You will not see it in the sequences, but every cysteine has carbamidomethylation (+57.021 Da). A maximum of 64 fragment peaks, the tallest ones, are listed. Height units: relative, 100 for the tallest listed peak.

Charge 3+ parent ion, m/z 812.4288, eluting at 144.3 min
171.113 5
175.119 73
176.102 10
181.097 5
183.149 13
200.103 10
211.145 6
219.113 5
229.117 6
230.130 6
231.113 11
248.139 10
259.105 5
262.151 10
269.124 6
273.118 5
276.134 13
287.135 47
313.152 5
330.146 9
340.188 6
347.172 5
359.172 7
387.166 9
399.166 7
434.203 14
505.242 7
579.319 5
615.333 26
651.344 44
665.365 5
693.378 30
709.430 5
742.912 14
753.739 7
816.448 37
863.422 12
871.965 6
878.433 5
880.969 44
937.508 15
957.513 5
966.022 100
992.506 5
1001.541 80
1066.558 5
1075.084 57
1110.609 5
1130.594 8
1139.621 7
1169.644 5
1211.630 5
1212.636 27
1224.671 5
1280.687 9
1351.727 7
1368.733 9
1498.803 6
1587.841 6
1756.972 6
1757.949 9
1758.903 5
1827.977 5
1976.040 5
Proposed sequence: SAQFAGLEFVGVPLRPDFTLDR (99%)
Modified residues: none
Calculated mass: 2434.2645 Da
Error: +0.0 ppm
Matched intensity: 78%
Backbone bonds with an ion: 12 of 21
Protein's organism: Cupriavidus metallidurans
Measured neutral mass: 2434.265 Da
Order not shown by the fragments: S1-Q3, G11-V12, P13-R15, P16-D17, F18-D21
Peak identities: y1+ at 175.119; y5+ at 651.344; y7+ at 863.422; y10++ at 615.333; y12++ at 693.378; y13++ at 742.912; y14++ at 816.448; y15++ at 880.969; y16++ at 937.508; y17++ at 966.022; y18++ at 1001.541; y19++ at 1075.084; b3+ at 287.135; b4+ at 434.203; b5+ at 505.242; y2-NH3+ at 273.118; y10-NH3+ at 1212.636; y12-NH3+ at 1368.733; y15-H2O++ at 871.965; y19-NH3++ at 1066.558; y20-NH3++ at 1130.594; b3-H2O+ at 269.124; int(GL) at 171.113; int(PL-CO) at 183.149; int(AQ) at 200.103; int(PL) at 211.145; int(FA) at 219.113; int(LD) at 229.117; int(QF-CO) at 248.139; int(QF) at 276.134; int(AQF) at 347.172

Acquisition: The sample derives from Cupriavidus metallidurans CH34. Experimental condition: medium: Tris-buffered mineral salt medium with sodium gluconate. For digestion, trypsin was used. The mass spectrometer used was Orbitrap Exploris 480, with HCD as the fragmentation method.